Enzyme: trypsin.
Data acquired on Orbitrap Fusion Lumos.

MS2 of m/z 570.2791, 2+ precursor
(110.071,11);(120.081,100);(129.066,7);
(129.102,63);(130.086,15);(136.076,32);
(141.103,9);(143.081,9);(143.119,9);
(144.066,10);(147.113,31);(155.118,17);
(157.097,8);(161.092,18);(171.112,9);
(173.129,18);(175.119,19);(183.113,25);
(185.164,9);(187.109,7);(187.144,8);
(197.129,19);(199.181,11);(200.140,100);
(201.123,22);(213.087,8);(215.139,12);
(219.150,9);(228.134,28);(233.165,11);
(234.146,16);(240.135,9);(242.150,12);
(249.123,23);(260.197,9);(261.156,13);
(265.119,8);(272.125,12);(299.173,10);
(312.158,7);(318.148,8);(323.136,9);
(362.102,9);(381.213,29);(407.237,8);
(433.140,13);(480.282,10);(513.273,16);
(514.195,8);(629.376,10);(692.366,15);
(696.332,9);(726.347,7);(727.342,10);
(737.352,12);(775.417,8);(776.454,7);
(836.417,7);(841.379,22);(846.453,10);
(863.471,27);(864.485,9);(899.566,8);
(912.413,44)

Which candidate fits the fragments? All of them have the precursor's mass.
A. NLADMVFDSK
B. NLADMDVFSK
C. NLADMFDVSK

B, peptide NLADMDVFSK.

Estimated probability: 90%
What each peak is:
147.11	y1
234.15	y2
381.21	y3
480.28	y4
726.35	y6
841.38	y7
912.41	y8
228.13	b2
299.17	b3
129.10	y1-H2O
130.09	y1-NH3
200.14	a2
362.10	int. DMD
433.14	int. ADMD
120.08	immonium F